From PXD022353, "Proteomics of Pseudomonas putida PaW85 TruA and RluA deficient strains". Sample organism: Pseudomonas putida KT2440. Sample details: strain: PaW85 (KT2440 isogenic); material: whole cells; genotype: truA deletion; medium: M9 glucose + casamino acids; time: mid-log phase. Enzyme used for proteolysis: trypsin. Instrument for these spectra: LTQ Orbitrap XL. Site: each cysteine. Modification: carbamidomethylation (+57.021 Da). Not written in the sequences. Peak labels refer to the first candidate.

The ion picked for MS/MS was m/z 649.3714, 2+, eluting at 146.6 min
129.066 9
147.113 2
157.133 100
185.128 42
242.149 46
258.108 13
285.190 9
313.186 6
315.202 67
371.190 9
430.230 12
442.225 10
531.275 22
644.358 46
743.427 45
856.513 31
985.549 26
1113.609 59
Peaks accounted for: y1 at 147.113, y3 at 315.202, y4 at 430.230, y5 at 531.275, y6 at 644.358, y7 at 743.427, y8 at 856.513, y9 at 985.549, y11 at 1113.609, b2 at 185.128, b3 at 242.149, b4 at 313.186, b5 at 442.225, a2 at 157.133, a4 at 285.190, int(GA) at 129.066, int(GAE) at 258.108, int(LGAE) at 371.190
Peptide: ALGAELVLTDPAK, probability 99%
Modified residues: none | Calculated mass: 1296.7289 Da | Precursor mass error: -0.5 ppm | Cleavages seen: 10 of 12 | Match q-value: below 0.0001 | From protein: Cysteine synthase (cysK, Q88E95) | Taxon: Pseudomonas putida | Observed mass: 1296.728 Da | Residues the ladder does not order: A1-L2, P11-A12